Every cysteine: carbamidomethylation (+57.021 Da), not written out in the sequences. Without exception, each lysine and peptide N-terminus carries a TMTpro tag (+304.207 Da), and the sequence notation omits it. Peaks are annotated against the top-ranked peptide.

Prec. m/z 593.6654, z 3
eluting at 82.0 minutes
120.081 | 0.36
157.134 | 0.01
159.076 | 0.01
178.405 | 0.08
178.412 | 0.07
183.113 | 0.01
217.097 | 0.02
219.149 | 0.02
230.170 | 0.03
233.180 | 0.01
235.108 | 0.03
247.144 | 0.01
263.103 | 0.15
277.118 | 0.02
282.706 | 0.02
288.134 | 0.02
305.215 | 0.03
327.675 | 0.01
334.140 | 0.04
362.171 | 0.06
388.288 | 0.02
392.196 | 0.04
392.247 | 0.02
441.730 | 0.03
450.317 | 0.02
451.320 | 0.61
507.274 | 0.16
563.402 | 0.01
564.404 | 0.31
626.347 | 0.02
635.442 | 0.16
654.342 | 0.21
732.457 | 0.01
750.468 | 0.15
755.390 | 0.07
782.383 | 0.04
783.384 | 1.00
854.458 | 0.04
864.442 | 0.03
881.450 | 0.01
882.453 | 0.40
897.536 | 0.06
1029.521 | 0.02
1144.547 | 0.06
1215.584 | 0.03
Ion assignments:
- y_1, 451.320
- y_2, 564.404
- y_2 2+, 282.706
- y_3, 635.442
- y_4, 750.468
- y_5, 897.536
- b_1, 392.247
- b_2, 507.274
- b_3, 654.342
- b_4, 783.384
- b_5, 882.453
- b_6, 1029.521
- b_7, 1144.547
- b_8, 1215.584
- y_4-H2O, 732.457
- b_5-H2O, 864.442
- a_3, 626.347
- a_4, 755.390
- a_5, 854.458
- int(VF-CO), 219.149
- int(DF-CO), 235.108
- int(VF), 247.144
- int(DF), 263.103
- int(FE), 277.118
- int(FDA), 334.140
- int(VFD), 362.171
- F immonium, 120.081
- intact tag, 305.215
Best hit: SDFEVFDALK [near certain]
Chemical formula: C70[13C]14H129N13[15N]4O24
Calculated monoisotopic mass: 1777.9747 Da
Precursor error: -0.2 ppm
Intensity explained: 90%
Taxon: Homo sapiens

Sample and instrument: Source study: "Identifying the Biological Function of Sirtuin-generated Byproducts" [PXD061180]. organism=Homo sapiens. Conditions of this sample: strain: HCT116; material: cell lysate; extract: soluble fraction after 48-58 °C heat gradient; multiplexed treatments: water control, O-acetyl-ADP-ribose, ADP-ribose, nicotinamide, NAD, AMP (1 mM each). Proteolytic enzyme: trypsin. Mass spectrometer Orbitrap Fusion Lumos, fragmentation HCD.